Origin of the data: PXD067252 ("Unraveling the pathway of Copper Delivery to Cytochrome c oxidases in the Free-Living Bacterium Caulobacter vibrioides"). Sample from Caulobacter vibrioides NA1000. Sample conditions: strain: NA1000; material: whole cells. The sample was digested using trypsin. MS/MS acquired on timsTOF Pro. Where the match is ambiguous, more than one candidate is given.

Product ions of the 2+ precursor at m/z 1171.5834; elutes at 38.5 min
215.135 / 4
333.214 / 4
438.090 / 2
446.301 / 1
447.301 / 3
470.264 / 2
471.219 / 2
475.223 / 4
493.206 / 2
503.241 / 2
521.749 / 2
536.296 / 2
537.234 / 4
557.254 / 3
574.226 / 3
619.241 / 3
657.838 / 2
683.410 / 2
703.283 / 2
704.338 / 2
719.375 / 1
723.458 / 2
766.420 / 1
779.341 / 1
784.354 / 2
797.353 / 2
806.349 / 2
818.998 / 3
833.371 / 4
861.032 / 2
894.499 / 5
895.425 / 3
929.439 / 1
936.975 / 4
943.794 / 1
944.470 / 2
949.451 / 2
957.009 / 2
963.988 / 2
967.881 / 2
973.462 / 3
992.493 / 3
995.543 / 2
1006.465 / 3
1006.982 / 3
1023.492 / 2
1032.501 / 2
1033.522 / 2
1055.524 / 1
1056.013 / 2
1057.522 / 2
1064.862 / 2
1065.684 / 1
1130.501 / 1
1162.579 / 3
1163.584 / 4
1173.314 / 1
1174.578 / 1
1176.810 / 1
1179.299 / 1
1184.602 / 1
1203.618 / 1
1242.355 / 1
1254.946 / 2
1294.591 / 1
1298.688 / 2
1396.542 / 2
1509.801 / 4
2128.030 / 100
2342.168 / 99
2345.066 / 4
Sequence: TIPSASM[Oxidation]EPNLYQGDYIIVSK (fairly confident)
Modified residues: oxidation on M7; Formula: C104H164N24O35S; Theoretical neutral mass: 2341.1512 Da; Precursor mass error: +0.5 ppm; Backbone bonds with an ion: 8 of 20; Protein match: Signal peptidase I (CCNA_01629, A0A0H3C8K1); Location: 46-66; Species: Caulobacter vibrioides; Observed mass: 2341.152 Da; Cleavage: one end was not made by the enzyme; Stretches of unproven order: T1-I2, P3-A5, S6-M7, P9-N10, L11-Q13, G14-I17, V19-K21
Peak labels: 215.135 = b2 | 333.214 = y3 | 446.301 = y4 | 470.264 = b5 | 619.241 = int(PSASM[Oxidation]E) | 704.338 = b7 | 833.371 = b8 | 894.499 = y8 | 936.975 = y16 2+ | 1006.982 = y18-H2O 2+ | 1055.524 = y19-H2O 2+ | 1056.013 = y19-NH3 2+ | 1162.579 = p-H2O 2+ | 1298.688 = y11 | 1509.801 = y13 | 2128.030 = y19 | 2342.168 = p